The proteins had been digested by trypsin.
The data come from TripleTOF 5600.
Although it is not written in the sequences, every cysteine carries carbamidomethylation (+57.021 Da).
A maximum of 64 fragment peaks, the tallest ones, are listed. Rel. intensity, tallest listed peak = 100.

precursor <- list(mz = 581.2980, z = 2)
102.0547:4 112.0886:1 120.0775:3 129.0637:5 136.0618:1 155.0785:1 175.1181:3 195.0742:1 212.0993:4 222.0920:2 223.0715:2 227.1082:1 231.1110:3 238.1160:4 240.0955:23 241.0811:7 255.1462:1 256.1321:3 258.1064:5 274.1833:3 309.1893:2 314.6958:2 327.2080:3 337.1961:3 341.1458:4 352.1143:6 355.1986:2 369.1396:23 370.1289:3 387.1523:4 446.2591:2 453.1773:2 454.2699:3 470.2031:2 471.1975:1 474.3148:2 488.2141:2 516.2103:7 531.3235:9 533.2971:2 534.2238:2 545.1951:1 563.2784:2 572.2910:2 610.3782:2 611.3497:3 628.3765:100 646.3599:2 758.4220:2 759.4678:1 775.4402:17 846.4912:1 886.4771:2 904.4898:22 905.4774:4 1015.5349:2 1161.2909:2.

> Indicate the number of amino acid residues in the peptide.
The peptide has 10 residues.

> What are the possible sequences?
EQEFPGTVVR [0.99]

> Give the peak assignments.
175.1181: y1
274.1833: y2
531.3235: y5
628.3765: y6
314.6958: y6^2
775.4402: y7
904.4898: y8
258.1064: b2
387.1523: b3
534.2238: b4
610.3782: y6-H2O
611.3497: y6-NH3
758.4220: y7-NH3
886.4771: y8-H2O
1015.5349: y9-NH3
240.0955: b2-H2O
241.0811: b2-NH3
369.1396: b3-H2O
370.1289: b3-NH3
516.2103: b4-H2O
102.0547: a1
572.2910: parent-H2O^2
355.1986: int PGTV

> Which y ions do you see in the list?
y1, y2, y5, y6, y7 and y8.

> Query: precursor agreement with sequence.
Against the calculated m/z of 581.2986, the error is -1.0 ppm.